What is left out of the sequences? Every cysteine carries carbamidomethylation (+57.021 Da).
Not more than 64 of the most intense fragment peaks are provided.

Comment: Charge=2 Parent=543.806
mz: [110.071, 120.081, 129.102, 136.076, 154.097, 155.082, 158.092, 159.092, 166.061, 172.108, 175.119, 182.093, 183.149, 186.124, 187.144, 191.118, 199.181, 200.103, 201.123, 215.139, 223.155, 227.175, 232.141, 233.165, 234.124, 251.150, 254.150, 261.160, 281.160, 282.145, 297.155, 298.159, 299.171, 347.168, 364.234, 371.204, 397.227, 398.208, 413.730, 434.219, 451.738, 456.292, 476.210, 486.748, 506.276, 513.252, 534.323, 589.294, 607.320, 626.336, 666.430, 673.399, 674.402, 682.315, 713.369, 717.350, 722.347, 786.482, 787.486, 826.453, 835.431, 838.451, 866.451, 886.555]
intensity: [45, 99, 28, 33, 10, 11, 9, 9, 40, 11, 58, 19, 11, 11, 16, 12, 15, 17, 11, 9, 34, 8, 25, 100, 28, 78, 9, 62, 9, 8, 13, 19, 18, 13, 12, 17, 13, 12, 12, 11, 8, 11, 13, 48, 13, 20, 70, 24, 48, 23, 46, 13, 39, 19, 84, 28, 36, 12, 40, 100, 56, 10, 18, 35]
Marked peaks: 110.071 is imm H, 120.081 is imm F, 158.092 is y1-NH3+, 175.119 is y1+, 233.165 is a2+, 261.160 is b2+, 413.730 is y7++, 513.252 is y4+, 626.336 is y5+, 713.369 is y6+, 826.453 is y7+
Interpretation: FLLSLNSHR
ID confidence: 0.99
PTMs: none
Elemental formula: C49H79N15O13
Calculated monoisotopic mass: 1085.5982 Da
Bonds covered: 5 of 8
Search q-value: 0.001
From protein: Uncharacterized protein (A0A0F7SM83)
Taxon: Phaffia rhodozyma
Residues whose order the peaks leave open: F1-L2, N6-H8
Likely also present: IHIDTPFSR, 2+, precursor 543.29. Ions: 251.150 is b2+, 364.234 is b3+, 506.276 is y4+, 607.320 is y5+, 722.347 is y6+, 835.431 is y7+

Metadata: Biological source: Phaffia rhodozyma. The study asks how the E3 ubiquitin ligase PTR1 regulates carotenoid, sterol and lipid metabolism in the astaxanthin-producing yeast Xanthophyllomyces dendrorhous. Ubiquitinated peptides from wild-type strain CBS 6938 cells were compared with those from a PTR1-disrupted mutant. Recorded for this sample: strain: CBS 6938; genotype: wild type; material: cells; time: 12 h culture; extract: K-ε-GG ubiquitin remnant peptide enrichment. Peptides were generated by digestion with trypsin. Measured on Q Exactive HF-X (HCD).